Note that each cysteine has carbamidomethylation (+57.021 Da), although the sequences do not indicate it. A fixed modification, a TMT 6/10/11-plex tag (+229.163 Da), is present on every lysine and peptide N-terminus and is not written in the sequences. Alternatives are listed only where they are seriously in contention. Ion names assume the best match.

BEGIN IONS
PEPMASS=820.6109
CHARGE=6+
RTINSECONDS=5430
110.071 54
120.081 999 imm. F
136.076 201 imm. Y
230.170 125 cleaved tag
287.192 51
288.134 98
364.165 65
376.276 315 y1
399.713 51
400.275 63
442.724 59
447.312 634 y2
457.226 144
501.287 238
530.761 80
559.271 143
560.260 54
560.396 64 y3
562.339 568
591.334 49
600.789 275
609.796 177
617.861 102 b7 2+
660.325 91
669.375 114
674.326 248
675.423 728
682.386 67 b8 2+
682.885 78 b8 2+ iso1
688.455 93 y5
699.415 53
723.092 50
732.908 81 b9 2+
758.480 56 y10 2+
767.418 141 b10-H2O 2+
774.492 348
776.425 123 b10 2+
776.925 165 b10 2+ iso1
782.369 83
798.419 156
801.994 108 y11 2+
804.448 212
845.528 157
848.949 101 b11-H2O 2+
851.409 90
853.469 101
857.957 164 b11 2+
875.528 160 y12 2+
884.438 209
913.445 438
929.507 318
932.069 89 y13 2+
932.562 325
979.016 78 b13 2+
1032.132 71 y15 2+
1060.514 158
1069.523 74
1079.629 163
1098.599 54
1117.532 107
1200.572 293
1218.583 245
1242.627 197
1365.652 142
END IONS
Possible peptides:
1. KLSDFGQETSYIEDNSNQNGAVSLIFSLKEEVGALAK	very likely
Mods: only the fixed ones
Chemical formula: C207[13C]16H357N49[15N]4O70
Theoretical neutral mass: 4917.6423 Da
Precursor error: -4.2 ppm
Bonds covered: 15 of 36
Taxon: Mus musculus
Precursor neutral mass: 4917.622 Da
Order not fixed by the main ion series: K1-Q7, I12-E13, D14-V22, S23-L24, L28-V32, G33-A34

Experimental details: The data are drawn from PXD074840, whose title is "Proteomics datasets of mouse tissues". Sample origin: Mus musculus. The sample: strain: C57BL/6N; sex: male and female mixed in TMT set. Proteolysis was carried out with trypsin. Fragment spectra were generated by HCD and measured on Orbitrap Exploris 240.